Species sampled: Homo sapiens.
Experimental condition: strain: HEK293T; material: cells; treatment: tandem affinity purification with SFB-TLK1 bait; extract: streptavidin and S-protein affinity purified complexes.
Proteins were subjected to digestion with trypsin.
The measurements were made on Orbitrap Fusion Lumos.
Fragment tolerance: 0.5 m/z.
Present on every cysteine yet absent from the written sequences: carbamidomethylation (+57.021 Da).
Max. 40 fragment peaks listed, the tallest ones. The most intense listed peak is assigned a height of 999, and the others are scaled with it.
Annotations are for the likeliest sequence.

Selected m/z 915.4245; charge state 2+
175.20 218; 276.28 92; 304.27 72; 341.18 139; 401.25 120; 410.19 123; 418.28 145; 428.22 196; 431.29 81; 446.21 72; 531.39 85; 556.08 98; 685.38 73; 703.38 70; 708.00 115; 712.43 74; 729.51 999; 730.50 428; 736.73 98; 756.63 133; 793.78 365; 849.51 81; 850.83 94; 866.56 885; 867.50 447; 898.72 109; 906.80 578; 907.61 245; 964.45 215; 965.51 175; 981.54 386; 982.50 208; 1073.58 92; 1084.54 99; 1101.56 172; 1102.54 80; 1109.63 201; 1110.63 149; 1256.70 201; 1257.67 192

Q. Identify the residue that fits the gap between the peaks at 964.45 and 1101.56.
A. Peak-to-peak difference 137.11; matches histidine (H), residue mass 137.06.

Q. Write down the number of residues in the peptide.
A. Number of residues: 15.

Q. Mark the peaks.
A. y1 +R at 175.20, y2 +E at 304.27, y3 +N at 418.28, y4 +L at 531.39, y6 +PT at 729.51, y7 +H at 866.56, y8 +D at 981.54, y9 +K at 1109.63, y10 +F at 1256.70, y12++ +SQ at 736.73, y13++ +N at 793.78, y14++ +D at 850.83, b4 at 446.21, b8 at 964.45, b9 +H at 1101.56, y3-NH3 at 401.25, y6-NH3 at 712.43, b3-H2O at 341.18, b4-H2O at 428.22, b6-H2O at 703.38, b9-NH3 at 1084.54, a9 at 1073.58, b7 or y7-NH3 at 849.51, precursor-H2O++ at 906.80, y6 M+1 at 730.50, y7 M+1 at 867.50, y8 M+1 at 982.50, b9 M+1 at 1102.54, y9 M+1 at 1110.63, y10 M+1 at 1257.67

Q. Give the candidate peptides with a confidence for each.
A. EDNSQFKDHPTLNER (prob. 99%)

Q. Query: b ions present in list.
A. b4, b8 and b9.